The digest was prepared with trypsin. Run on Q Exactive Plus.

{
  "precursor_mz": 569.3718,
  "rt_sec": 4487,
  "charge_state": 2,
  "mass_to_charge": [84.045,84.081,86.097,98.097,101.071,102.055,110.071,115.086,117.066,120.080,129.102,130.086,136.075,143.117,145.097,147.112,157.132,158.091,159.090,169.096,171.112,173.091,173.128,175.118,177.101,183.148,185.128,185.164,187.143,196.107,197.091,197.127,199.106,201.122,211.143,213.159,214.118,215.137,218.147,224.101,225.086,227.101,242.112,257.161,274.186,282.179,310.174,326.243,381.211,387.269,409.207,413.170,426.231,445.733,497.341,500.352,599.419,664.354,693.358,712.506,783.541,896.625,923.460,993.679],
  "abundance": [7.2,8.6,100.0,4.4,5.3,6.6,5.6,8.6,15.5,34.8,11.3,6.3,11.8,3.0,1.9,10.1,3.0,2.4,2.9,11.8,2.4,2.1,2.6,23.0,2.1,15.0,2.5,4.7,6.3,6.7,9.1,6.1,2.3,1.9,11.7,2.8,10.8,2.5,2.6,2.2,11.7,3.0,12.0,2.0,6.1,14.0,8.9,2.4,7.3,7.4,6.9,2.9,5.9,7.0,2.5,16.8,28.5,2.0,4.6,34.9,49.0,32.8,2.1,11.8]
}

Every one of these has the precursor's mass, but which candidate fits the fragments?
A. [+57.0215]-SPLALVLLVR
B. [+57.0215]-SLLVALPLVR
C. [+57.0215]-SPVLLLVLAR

Selected: A, [+57.0215]-SPLALVLLVR. Matched fragment ions of the b and y series: 12 for A, 5 for B and 5 for C.

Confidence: probable
Peaks accounted for: 175.118: y1; 274.186: y2; 387.269: y3; 500.352: y4; 599.419: y5; 712.506: y6; 783.541: y7; 896.625: y8; 993.679: y9; 497.341: y9^2; 242.112: b2; 426.231: b4; 158.091: y1-17; 257.161: y2-17; 224.101: b2-18; 117.066: a1; 214.118: a2; 157.132: internal LA-28; 183.148: internal PL-28; 185.128: internal LA; 185.164: internal LV-28; 211.143: internal PL; 213.159: internal LV; 282.179: internal PLA; 326.243: internal LVL; 86.097: imm(L/I)